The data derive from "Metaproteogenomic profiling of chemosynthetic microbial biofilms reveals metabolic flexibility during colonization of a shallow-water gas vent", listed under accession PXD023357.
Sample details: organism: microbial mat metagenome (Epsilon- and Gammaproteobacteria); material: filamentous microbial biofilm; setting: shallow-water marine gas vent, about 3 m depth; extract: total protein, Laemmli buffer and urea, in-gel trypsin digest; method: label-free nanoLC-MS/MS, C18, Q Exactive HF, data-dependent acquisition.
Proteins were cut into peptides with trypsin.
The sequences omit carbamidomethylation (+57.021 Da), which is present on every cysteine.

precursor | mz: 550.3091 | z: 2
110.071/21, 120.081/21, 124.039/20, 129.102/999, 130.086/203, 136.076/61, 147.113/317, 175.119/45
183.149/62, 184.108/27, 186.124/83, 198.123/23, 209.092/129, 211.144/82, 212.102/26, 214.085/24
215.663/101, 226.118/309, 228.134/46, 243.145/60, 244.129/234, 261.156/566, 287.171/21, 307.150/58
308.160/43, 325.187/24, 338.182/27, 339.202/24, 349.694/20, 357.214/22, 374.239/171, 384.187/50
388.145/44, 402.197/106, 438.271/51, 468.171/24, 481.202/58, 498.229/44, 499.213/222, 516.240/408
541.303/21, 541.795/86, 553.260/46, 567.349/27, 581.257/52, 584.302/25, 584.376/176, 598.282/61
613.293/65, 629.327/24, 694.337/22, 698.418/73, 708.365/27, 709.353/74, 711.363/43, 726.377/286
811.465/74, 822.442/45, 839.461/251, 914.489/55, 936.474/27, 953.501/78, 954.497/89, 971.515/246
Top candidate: KGTDNPIINK
Assignment confidence: 75%
Competing matches: KGTDNPILNK - 25%
Leucine and isoleucine cannot be told apart here.
Precursor neutral mass: 1098.604 Da
Annotation, taking the likeliest candidate:
m/z 147.113: y1
m/z 261.156: y2
m/z 374.239: y3
m/z 584.376: y5
m/z 698.418: y6
m/z 914.489: y8
m/z 971.515: y9
m/z 186.124: b2
m/z 287.171: b3
m/z 402.197: b4
m/z 516.240: b5
m/z 613.293: b6
m/z 307.150: b6^2
m/z 726.377: b7
m/z 839.461: b8
m/z 953.501: b9
m/z 129.102: y1-H2O
m/z 130.086: y1-NH3
m/z 243.145: y2-H2O
m/z 244.129: y2-NH3
m/z 357.214: y3-NH3
m/z 567.349: y5-NH3
m/z 954.497: y9-NH3
m/z 384.187: b4-H2O
m/z 498.229: b5-H2O
m/z 499.213: b5-NH3
m/z 708.365: b7-H2O
m/z 709.353: b7-NH3
m/z 822.442: b8-NH3
m/z 936.474: b9-NH3
m/z 811.465: a8
m/z 541.303: parent-H2O^2
m/z 541.795: parent-NH3^2
m/z 183.149: int. PI-CO
m/z 184.108: int. NP-CO
m/z 211.144: int. PI
m/z 212.102: int. NP
m/z 228.134: int. IN
m/z 325.187: int. NPI
m/z 388.145: int. GTDN
m/z 438.271: int. NPII